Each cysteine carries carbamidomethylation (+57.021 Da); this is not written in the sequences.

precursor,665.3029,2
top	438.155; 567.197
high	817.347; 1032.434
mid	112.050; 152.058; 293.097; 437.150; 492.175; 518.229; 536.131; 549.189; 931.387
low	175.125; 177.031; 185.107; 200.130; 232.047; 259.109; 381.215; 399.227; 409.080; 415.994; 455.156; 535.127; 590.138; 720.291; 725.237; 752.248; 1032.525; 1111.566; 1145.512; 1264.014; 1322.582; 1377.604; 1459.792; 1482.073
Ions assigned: 381.215 = b4-H2O, 399.227 = b4, 518.229 = y4, 720.291 = y6, 817.347 = y7, 931.387 = y8, 1032.434 = y9, 1145.512 = y10
Candidate sequences:
1. SPITNPSDNNDR | secure
Measured neutral mass: 1328.591 Da
Order not shown by the fragments: S1-P2, S7-D8, N9-R12

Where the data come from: Source organism: Arabidopsis thaliana. Proteins were digested with trypsin. Which instrument? TripleTOF 5600.